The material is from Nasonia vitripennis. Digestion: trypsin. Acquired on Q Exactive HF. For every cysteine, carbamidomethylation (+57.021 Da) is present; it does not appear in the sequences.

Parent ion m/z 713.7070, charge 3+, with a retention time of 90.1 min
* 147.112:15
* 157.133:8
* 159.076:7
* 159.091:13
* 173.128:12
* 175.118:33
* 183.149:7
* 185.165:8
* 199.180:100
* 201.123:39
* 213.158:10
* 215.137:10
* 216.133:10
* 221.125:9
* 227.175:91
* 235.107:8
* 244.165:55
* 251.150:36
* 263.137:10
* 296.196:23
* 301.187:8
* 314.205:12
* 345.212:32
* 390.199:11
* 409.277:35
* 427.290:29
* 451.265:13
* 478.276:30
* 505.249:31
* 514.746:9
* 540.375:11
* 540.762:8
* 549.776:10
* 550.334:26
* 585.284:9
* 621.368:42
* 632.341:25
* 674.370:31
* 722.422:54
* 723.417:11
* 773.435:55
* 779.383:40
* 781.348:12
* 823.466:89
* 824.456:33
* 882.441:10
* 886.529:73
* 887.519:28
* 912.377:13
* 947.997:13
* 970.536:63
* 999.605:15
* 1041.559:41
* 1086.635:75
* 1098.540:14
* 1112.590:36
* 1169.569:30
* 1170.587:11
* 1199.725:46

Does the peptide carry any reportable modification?
Yes, the peptide is modified: oxidation on M7.

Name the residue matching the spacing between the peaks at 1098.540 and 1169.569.
The observed gap, 71.029, agrees with the residue mass of alanine (A), 71.037.

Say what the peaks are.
{"y1": 175.118, "b2": 251.150, "b7++": 390.199, "y3": 451.265, "b4": 478.276, "b9-H2O++": 505.249, "b10-H2O++": 540.762, "b10++": 549.776, "y4": 550.334, "b11++": 585.284, "y5": 621.368, "b6": 632.341, "y6": 722.422, "b7": 779.383, "y7": 823.466, "y8": 970.536, "y9": 1041.559, "b10": 1098.540, "y10": 1112.590, "b11": 1169.569}

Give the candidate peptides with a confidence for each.
IHINPGM(ox)FTAAFTTAVIYR (0.99)

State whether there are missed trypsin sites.
None.

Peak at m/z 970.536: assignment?
m/z 970.536 is identified as y8, representing the last 8 residues (FTTAVIYR), charge 1+.

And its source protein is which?
Uncharacterized protein (100118531, A0A7M6UVR8), residues 133 to 151 (shared; other genes: 1).